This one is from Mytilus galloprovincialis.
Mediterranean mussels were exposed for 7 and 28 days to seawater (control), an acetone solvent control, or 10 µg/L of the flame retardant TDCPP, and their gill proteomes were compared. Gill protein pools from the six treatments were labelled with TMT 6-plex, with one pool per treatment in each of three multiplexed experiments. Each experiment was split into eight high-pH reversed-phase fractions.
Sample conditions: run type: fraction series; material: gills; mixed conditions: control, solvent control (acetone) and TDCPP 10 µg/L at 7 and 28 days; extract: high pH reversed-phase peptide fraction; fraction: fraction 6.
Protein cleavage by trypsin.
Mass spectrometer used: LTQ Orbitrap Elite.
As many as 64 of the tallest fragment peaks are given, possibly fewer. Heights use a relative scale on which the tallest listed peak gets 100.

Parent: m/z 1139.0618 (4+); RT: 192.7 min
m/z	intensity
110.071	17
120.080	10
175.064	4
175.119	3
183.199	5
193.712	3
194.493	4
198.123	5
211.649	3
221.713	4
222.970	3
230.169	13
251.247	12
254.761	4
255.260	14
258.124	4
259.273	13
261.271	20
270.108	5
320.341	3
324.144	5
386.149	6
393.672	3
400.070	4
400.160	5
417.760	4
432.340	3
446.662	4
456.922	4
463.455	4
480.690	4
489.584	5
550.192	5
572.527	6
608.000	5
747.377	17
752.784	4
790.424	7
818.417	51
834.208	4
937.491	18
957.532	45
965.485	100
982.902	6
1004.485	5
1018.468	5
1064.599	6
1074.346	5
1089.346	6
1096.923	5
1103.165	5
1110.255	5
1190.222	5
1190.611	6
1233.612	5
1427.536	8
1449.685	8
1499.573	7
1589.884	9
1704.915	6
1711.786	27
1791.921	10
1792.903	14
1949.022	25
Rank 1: [+229.1629]-SSTGGQAFPQC[+57.0215]VFDHWAVMPGDPFDSTSK[+229.1629]PGEVVTVTR
Chance of being right: 90%
Other contenders: none found
Modified residues: a TMT 6/10/11-plex tag on the N-terminus, carbamidomethylation on C11 and a TMT 6/10/11-plex tag on K29 | Formula: C196[13C]8H308N50[15N]2O62S2 | Calculated monoisotopic mass: 4552.2197 Da | Share of listed intensity explained: 60%
Fragment ions: 110.071 imm H, 120.080 imm F, 175.119 y1, 230.169 whole tag, 258.124 internal-WA, 270.108 internal-PGD, 324.144 internal-HW, 386.149 internal-PQC[+57.0215], 400.160 internal-FDH, 747.377 b6, 790.424 a7, 818.417 b7, 937.491 a8, 957.532 y9, 965.485 b8, 1190.611 b10, 1449.685 b12, 1589.884 y13, 1704.915 y14, 1711.786 b14, 1949.022 y16